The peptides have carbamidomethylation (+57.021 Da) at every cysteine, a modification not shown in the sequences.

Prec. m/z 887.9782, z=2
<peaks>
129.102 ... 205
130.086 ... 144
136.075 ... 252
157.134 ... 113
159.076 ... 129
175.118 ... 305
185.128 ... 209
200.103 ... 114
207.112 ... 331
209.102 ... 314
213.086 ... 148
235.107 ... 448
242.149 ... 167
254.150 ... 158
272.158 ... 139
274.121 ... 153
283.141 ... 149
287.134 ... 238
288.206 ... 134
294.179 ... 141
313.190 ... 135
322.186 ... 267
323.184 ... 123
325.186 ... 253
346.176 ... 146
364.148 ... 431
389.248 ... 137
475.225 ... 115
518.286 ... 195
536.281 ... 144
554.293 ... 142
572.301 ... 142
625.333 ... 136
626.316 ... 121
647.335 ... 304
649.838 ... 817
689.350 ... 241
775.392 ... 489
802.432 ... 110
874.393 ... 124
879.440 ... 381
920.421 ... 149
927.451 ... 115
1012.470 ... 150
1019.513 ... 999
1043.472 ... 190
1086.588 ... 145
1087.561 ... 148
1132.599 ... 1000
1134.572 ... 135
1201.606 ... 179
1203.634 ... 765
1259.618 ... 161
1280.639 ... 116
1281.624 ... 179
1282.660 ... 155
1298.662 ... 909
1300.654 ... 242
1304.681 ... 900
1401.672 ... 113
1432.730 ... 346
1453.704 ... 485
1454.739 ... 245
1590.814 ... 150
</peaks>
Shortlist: {"LASAQTALMLQEETIR": "90%"}
Modifications: none; Elemental formula: C75H131N21O26S; Calculated monoisotopic mass: 1773.9295 Da; Bond coverage: 13 of 15; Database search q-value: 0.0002; Precursor neutral mass: 1773.942 Da
Assigned peaks:
175.118 → y1
288.206 → y2
389.248 → y3
518.286 → y4
647.335 → y5
775.392 → y6
1019.513 → y8
1132.599 → y9
1203.634 → y10
1304.681 → y11
1432.730 → y12
1590.814 → y14
185.128 → b2
272.158 → b3
572.301 → b6
254.150 → b3-H2O
325.186 → b4-H2O
554.293 → b6-H2O
625.333 → b7-H2O
626.316 → b7-NH3
157.134 → a2
159.076 → internal AS
200.103 → internal AQ
242.149 → internal LQ
287.134 → internal SAQ

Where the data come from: Peptides were produced with trypsin as the protease. Precursors were fragmented using HCD; instrument: Q Exactive HF.